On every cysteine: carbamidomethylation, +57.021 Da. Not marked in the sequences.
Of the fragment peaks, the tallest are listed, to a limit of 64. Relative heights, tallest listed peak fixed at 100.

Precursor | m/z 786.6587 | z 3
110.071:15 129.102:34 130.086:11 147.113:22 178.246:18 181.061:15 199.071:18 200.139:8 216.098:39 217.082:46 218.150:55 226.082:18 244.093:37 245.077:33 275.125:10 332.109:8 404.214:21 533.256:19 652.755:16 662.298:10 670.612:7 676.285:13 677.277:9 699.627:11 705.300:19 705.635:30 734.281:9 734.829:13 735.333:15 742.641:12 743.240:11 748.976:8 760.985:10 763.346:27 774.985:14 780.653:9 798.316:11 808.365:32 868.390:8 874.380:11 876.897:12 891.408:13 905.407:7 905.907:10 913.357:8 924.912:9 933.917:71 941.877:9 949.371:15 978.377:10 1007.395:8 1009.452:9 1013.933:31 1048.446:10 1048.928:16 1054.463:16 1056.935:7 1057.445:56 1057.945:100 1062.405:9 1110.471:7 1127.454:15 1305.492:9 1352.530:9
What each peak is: y18++ M+1 (1057.945), y16++ (933.917), y18++ (1057.445), y2 (218.150), a2 (217.082), y1-H2O (129.102), b2 (245.077), y13++ (808.365), y17++ (1013.933), y18+++ M+1 (705.635), y7 (763.346), y1 (147.113), y4 (404.214), y5 (533.256), y18+++ (705.300), y18-NH3++ (1048.928), y9 (1054.463), b11++ (652.755), y12++ M+1 (735.333), immonium H (110.071), y17+++ (676.285), y12++ (734.829), y8 (891.408), y14++ (876.897), y1-NH3 (130.086), b13++ (798.316), b7 (743.240), y8-NH3 (874.380), y15++ M+1 (905.907), y18-H2O++ (1048.446), y6 (662.298), y16-H2O++ (924.912), b12++ (734.281), prec-H2O+++ (780.653), b18-NH3++ (1062.405), y2-H2O (200.139), y14-NH3++ (868.390), b15++ (913.357), b3 (332.109), y15++ (905.407)
Putative peptide: N[+0.9840]ESCGGHFREEYQTEEGEAK
Confidence in the match: 95%
Mods: deamidation on N1
Elemental formula: C96H140N28O40S
Theoretical neutral mass: 2356.9502 Da
Share of listed intensity explained: 73%
Bond coverage: 15 of 19
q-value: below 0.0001
Organism: Prevotella intermedia
Observed mass: 2356.954 Da
Residues the ladder does not order: N1-E2, R9-E11, G17-E18

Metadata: organism=Prevotella intermedia ATCC 25611 = DSM 20706. Experimental condition: strain: ATCC 25611. The proteins underwent trypsin digestion. Mass spectrometer used: Orbitrap Fusion Lumos.